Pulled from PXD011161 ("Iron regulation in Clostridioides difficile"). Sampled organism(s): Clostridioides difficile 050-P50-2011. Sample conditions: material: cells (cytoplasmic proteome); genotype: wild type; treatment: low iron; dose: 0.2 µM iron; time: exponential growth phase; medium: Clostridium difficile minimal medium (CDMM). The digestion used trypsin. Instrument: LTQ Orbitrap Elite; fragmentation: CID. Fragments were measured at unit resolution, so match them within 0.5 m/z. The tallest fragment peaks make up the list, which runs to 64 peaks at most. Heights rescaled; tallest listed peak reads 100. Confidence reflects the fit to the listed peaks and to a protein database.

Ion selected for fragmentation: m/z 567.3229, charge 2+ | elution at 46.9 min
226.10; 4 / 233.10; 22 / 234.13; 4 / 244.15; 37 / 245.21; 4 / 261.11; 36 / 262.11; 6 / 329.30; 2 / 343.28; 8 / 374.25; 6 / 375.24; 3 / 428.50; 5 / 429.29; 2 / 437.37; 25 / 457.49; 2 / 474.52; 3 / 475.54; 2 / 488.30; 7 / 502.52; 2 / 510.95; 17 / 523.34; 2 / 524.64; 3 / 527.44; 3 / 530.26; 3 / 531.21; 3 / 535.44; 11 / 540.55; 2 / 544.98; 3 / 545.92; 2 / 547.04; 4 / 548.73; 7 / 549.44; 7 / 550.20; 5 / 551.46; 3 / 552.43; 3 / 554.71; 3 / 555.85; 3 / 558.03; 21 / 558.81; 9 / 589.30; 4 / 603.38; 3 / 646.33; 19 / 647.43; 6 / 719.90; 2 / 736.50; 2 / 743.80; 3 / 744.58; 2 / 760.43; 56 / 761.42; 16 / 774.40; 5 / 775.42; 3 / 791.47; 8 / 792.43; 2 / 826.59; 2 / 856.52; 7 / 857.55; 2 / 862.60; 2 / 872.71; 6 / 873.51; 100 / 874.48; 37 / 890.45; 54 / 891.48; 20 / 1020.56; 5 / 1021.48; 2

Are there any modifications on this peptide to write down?
Yes, as follows: oxidation on M6.

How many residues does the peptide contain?
10 residues in total.

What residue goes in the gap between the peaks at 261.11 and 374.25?
Between the peaks lies a gap of 113.14, matching leucine or isoleucine (L/I), for which the residue mass is 113.08.

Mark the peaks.
a2 = 233.10; y2 = 244.15; b2 = 261.11; y3 = 343.28; b3 = 374.25; y8++ = 437.37; b4 = 488.30; y9++ = 510.95; p-H2O++ = 558.03; y5 = 589.30; y6 = 646.33; y6 isotope = 647.43; y7 = 760.43; y7 isotope = 761.42; b7-NH3 = 774.40; b7-NH3 isotope = 775.42; b7 = 791.47; b7 isotope = 792.43; y8-NH3 = 856.52; y8-NH3 isotope = 857.55; y8 = 873.51; y8 isotope = 874.48; b8 = 890.45; b8 isotope = 891.48; y9 = 1020.56; y9 isotope = 1021.48

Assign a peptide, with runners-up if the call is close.
IFINGM[Oxidation]VVPK
How sure: 99%

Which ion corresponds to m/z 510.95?
m/z 510.95, ion y9++, the last 9 residues (FINGMVVPK), charge 2+.

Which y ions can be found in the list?
y2, y3, y5, y6, y7, y8 and y9.